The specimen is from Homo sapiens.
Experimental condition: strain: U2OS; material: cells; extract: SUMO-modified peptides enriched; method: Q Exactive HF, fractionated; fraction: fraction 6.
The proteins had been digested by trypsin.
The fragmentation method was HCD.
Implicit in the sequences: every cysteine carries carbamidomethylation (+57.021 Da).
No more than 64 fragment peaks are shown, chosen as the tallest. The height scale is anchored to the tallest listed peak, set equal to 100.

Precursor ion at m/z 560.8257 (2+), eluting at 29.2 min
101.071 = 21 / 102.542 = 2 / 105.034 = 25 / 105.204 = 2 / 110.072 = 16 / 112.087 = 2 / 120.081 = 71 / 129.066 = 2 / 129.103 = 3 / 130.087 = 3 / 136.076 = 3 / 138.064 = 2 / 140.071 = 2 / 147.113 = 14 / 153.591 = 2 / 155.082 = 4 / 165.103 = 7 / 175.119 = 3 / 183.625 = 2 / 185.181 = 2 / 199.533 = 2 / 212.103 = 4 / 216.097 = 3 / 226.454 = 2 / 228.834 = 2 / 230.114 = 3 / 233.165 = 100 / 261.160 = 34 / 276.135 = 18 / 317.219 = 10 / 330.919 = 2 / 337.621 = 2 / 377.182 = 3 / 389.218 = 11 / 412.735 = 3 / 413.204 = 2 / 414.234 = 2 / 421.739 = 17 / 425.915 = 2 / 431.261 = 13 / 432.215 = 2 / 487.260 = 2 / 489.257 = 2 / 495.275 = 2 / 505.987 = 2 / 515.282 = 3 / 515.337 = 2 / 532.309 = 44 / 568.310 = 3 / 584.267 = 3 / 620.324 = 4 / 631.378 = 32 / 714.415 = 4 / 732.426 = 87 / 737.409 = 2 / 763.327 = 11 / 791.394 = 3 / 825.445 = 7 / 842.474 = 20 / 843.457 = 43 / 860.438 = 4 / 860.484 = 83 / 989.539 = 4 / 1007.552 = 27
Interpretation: IFQTVTNGLK (99%)
Modifications: none | Molecular formula: C51H85N13O15 | Calculated monoisotopic mass: 1119.6288 Da | Precursor error: +7.2 ppm | Matched intensity: 82% | Cleavages seen: 8 of 9 | Species: Homo sapiens | Measured neutral mass: 1119.637 Da | Order not shown by the fragments: G8-L9
Assigned peaks:
y1: 147.11
y3: 317.22
y4: 431.26
y5: 532.31
y6: 631.38
y7: 732.43
y8: 860.48
y9: 1007.55
b2: 261.16
b3: 389.22
y1-H2O: 129.10
y1-NH3: 130.09
y4-NH3: 414.23
y5-NH3: 515.28
y7-H2O: 714.42
y8-H2O: 842.47
y8-NH3: 843.46
y8-H2O²⁺: 421.74
y9-H2O: 989.54
y9-H2O²⁺: 495.28
a2: 233.17
QT-H2O internal: 212.10
TN internal: 216.10
QT internal: 230.11
FQ internal: 276.14
FQT internal: 377.18
imm(Q): 101.07
imm(F): 120.08